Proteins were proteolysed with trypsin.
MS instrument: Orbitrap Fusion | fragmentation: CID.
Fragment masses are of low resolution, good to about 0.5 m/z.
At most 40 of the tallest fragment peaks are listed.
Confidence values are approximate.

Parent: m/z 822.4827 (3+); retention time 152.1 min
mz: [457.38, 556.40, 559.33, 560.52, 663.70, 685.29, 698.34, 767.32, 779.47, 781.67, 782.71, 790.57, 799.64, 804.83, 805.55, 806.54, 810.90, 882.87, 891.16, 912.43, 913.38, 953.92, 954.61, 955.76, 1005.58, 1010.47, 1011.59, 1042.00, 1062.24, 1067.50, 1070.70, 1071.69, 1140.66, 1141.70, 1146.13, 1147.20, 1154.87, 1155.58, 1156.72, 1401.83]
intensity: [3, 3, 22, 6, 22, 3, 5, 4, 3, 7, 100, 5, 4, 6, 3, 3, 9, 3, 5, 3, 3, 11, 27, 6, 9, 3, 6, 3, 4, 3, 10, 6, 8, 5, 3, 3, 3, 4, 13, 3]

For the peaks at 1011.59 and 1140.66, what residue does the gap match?
They sit 129.07 apart, and that matches glutamate (E) (residue mass 129.04).

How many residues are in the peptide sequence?
Length: 20 residues.

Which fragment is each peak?
559.33: y5 | 1070.70: y10 | 663.70: y12++ | 891.16: y16++ | 457.38: b2 | 556.40: b3 | 685.29: b4 | 912.43: b6 | 1011.59: b7 | 1140.66: b8 | 698.34: b10++ | 790.57: b12++ | 953.92: b15++ | 1146.13: b19++ | 560.52: y5 13C | 1071.69: y10 13C | 1141.70: b8 13C

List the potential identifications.
[TMT6plex]-NIVENLVEVRPSLVDLLGTR [0.99]